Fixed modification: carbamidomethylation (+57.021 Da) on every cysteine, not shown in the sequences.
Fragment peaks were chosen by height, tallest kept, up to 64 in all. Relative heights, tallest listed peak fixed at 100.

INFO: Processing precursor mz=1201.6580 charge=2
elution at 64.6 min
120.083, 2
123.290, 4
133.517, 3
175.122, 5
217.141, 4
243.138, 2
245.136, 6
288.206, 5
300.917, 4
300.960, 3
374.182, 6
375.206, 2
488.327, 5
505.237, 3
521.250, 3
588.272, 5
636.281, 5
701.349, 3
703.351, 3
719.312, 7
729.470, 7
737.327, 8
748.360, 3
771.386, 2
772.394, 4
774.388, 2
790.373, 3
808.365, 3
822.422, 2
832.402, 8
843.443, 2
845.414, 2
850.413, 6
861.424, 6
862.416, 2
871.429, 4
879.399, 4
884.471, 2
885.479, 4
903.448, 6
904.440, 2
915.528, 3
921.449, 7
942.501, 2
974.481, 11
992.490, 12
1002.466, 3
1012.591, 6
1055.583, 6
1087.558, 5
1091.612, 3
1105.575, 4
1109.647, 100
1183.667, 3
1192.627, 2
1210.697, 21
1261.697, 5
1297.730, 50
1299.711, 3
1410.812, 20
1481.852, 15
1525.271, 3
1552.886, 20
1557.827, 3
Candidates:
- MLEFDTIAAISTPPGEGAISIIR (confidence 99%)
Modified residues: none | Elemental formula: C107H176N26O34S | Monoisotopic mass: 2401.2563 Da | Error: +18.8 ppm | Matched intensity: 77% | Species: Brochothrix thermosphacta | Observed mass: 2401.301 Da
Fragment matches:
* 120.083 = imm F
* 175.122 = y1
* 217.141 = a2
* 243.138 = internal LE
* 245.136 = b2
* 288.206 = y2
* 374.182 = b3
* 488.327 = y4
* 505.237 = internal LEFD
* 521.250 = b4
* 636.281 = b5
* 719.312 = b6-H2O
* 729.470 = y7
* 737.327 = b6
* 822.422 = a7
* 832.402 = b7-H2O
* 850.413 = b7
* 903.448 = b8-H2O
* 921.449 = b8
* 974.481 = b9-H2O
* 992.490 = b9
* 1012.591 = y10
* 1087.558 = b10-H2O
* 1105.575 = b10
* 1109.647 = y11
* 1210.697 = y12
* 1297.730 = y13
* 1410.812 = y14
* 1481.852 = y15
* 1552.886 = y16

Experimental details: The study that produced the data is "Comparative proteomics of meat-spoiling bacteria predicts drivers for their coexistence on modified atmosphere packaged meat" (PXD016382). Five meat-spoiling bacteria (Brochothrix thermosphacta and four lactic acid bacteria of the genera Carnobacterium and Leuconostoc) were grown in a meat simulation medium under constant aeration with air, 100% N2, 30% CO2/70% O2 or 30% CO2/70% N2. The study asks how oxygen and carbon dioxide reshape each species' proteome, using label-free quantitative proteomics of exponential-phase cells from triplicate cultures. Enzyme used for proteolysis: trypsin. Which instrument and fragmentation? Q Exactive HF-X and HCD.